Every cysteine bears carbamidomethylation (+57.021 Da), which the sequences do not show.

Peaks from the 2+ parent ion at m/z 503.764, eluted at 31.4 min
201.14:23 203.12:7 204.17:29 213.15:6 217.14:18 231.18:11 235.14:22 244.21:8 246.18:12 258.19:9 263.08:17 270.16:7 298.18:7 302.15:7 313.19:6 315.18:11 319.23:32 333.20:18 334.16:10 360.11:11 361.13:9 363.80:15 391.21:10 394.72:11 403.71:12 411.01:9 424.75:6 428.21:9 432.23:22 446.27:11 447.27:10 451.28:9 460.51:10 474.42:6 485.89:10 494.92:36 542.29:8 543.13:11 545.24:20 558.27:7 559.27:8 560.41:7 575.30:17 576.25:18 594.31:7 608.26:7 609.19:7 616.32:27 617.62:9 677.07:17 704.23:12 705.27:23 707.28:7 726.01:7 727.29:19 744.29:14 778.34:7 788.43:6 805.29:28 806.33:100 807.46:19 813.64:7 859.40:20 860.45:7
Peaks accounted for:
494.92 parent-H2O 2+
319.23 y3
204.17 y2
616.32 y6
235.14 a2
432.23 y4
545.24 y5
859.40 y8
575.30 b5
263.08 b2
744.29 y7
391.21 b3
302.15 y3-NH3
558.27 b5-NH3
Suggested sequence: FDQALIDGK
Confidence in the match: very high
Competing matches: none
Elemental formula: C45H71N11O15
Monoisotopic mass: 1005.5131 Da
Share of listed intensity explained: 31%
Cleavages seen: 7 of 8
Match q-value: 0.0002
Protein match: Putative penicillin-binding protein PbpX (pbpX, O31773)
Position in protein: 304-312
Precursor neutral mass: 1005.513 Da
Order taken from the database: G8-K9

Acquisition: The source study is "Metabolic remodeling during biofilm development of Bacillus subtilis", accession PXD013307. The sample material stems from Bacillus subtilis subsp. subtilis NCIB 3610 = ATCC 6051 = DSM 10. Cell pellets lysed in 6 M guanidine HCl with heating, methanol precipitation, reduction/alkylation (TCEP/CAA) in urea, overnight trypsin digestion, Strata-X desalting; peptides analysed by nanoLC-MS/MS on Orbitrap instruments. Experimental condition: strain: NCIB 3610; material: pellicle biofilm cells; time: 32 h. Proteins were cut into peptides with trypsin. Fragmentation technique: HCD. Fragment masses are of low resolution, good to about 0.5 m/z.